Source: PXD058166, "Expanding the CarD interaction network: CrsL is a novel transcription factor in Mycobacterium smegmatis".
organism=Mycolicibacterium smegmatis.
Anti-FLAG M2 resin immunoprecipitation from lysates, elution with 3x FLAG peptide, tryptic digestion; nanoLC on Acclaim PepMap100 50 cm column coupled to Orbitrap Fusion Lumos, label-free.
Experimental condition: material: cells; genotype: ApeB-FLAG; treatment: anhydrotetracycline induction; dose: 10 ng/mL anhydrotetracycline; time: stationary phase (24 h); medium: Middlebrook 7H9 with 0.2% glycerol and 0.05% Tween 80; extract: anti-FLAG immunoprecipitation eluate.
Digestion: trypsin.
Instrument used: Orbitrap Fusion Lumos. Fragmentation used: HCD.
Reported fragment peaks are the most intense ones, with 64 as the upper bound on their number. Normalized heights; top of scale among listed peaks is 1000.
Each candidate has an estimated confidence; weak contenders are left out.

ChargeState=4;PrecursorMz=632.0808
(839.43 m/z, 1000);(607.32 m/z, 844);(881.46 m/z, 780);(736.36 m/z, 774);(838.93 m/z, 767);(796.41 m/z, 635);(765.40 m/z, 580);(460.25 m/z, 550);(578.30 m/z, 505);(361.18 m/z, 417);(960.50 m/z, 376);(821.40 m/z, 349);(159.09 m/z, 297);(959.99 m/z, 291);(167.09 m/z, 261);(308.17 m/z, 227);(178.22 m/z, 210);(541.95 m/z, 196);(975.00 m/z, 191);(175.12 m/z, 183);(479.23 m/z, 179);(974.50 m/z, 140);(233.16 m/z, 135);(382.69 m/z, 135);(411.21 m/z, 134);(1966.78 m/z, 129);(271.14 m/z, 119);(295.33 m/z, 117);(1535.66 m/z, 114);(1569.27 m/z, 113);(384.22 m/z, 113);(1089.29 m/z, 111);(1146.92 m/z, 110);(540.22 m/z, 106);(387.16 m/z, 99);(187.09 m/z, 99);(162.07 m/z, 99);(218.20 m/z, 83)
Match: H(cam)LNGVWGLGERPGVFIEFVADR, 50%; else (cam)-HLNGVWGLGERPGVFIEFVADR, 20%
The peaks do not settle the modification site.
Assignments under the best match: 159.09 = Imm-W, 167.09 = a1, 175.12 = y1, 308.17 = b2, 361.18 = y3, 382.69 = b6^2, 384.22 = int. LNGV, 411.21 = b7^2, 460.25 = y4, 479.23 = b4, 578.30 = b5, 607.32 = y5, 736.36 = y6, 765.40 = b14^2, 796.41 = y14^2, 821.40 = b7, 838.93 = b15^2, 839.43 = b15^2 13C, 881.46 = y16^2, 959.99 = b17^2, 960.50 = b17^2 13C, 974.50 = y17^2, 975.00 = y17^2 13C